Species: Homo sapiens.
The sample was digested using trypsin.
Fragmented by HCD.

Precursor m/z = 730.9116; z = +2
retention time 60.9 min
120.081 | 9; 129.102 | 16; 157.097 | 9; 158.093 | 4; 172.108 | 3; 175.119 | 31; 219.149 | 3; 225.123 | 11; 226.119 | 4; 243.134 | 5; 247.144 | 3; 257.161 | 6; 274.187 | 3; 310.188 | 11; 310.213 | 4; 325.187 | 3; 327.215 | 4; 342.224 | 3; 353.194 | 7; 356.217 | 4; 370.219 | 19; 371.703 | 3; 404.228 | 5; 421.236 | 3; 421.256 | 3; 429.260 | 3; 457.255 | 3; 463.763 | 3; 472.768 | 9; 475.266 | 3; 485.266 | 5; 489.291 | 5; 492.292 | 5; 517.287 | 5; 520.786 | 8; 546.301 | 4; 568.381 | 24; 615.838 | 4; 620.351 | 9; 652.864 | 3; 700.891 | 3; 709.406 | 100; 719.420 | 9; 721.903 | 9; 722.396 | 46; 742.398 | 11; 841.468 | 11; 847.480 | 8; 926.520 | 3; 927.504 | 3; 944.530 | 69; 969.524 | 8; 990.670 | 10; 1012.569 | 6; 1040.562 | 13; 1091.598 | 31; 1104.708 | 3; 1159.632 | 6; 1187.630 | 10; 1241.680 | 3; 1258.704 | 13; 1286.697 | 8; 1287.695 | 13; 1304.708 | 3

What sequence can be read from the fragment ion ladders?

Since the precursor at m/z 730.9116 has charge 2+, its neutral mass is 1459.809 Da.

y ladder from the C-terminus, baseline water + proton = 19.018:
y1 175.119: +156.101 = R
y2 274.187: +99.068 = V
y3 421.256: +147.069 = F
y4 492.292: +71.036 = A
y5 620.351: +128.059 = Q
y6 719.420: +99.069 = V
y7 847.480: +128.060 = Q
y8 944.530: +97.050 = P
y9 1091.598: +147.068 = F
MH+ - last y ion: 369.22 = a stretch that the mass alone does not identify

From a start of one proton (1.007), the b ions read from the N-terminal end:
b(n) 157.097: +156.090 = possibly R, or G + V (order not shown)
b(n) 370.219: +213.122 = possibly G + R, or N + V (order not shown)
b(n) 517.287: +147.068 = F
b(n) 742.398: +225.111 = possibly P + Q (order not shown)
b(n) 841.468: +99.070 = V
b(n) 969.524: +128.056 = Q
b(n) 1040.562: +71.038 = A
b(n) 1187.630: +147.068 = F
b(n) 1286.697: +99.067 = V
What is left from the last b ion to MH+ less water: 156.11 = R

Sequence with mass gaps: <156.090><213.122>FPQVQAFVR.

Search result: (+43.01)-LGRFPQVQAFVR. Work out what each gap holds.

The gap of 156.090 is (+43.01)-L, calculated 156.090.
The gap of 213.122 is GR, calculated 213.123.
Its calculated mass is 1459.805 Da, and the precursor gives 1459.809.

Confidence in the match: 99%
Labelled peaks: 175.119 = y1 +R, 274.187 = y2 +V, 421.256 = y3 +F, 492.292 = y4 +A, 620.351 = y5 +Q, 719.420 = y6 +V, 847.480 = y7 +Q, 944.530 = y8 +P, 472.768 = y8++, 1091.598 = y9 +F, 546.301 = y9++, 652.864 = y11++ +GR, 157.097 = b1 +(+43.01)-L, 370.219 = b3 +GR, 517.287 = b4 +F, 742.398 = b6 +PQ, 371.703 = b6++, 841.468 = b7 +V, 421.236 = b7++, 969.524 = b8 +Q, 485.266 = b8++, 1040.562 = b9 +A, 520.786 = b9++, 1187.630 = b10 +F, 1286.697 = b11 +V, 158.093 = y1-NH3, 257.161 = y2-NH3, 404.228 = y3-NH3, 475.266 = y4-NH3, 927.504 = y8-NH3, 615.838 = y10-NH3++, 1287.695 = y11-NH3, 353.194 = b3-NH3, 129.102 = a1, 342.224 = a3, 489.291 = a4, 1012.569 = a9, 1159.632 = a10, 1258.704 = a11, 721.903 = prec-H2O++, 722.396 = prec-NH3++, 219.149 = internal-FV-CO, 226.119 = internal-PQ, 247.144 = internal-FV, 325.187 = internal-PQV, 120.081 = F immonium